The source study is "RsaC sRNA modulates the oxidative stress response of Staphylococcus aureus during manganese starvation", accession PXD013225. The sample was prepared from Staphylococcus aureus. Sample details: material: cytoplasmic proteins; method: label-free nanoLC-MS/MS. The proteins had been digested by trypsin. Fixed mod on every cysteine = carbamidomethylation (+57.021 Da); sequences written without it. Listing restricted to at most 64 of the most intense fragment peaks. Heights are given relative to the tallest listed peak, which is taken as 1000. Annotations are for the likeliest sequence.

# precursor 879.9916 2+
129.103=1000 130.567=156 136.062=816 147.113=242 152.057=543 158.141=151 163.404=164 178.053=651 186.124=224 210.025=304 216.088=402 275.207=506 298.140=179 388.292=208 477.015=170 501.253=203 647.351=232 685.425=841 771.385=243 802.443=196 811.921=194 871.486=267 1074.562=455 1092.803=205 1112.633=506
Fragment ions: 147.113 [y1]; 275.207 [y2]; 388.292 [y3]; 685.425 [y6]; 1112.633 [y10]; 647.351 [b7]; 1074.562 [b11]; 129.103 [a2]; 871.486 [prec-NH3++]; 186.124 [internal GK]; 298.140 [internal PEA]
Leading candidate: VGFGTGKAQEVPEAIKK
Confidence: 90%
Modifications: none
Formula: C79H131N21O24
Precursor error: +0.6 ppm
Share of listed intensity explained: 51%
Cleavages seen: 5 of 16
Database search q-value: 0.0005
From protein: Small ribosomal subunit protein uS5 (rpsE, P66578)
Species: Staphylococcus aureus
Precursor neutral mass: 1757.969 Da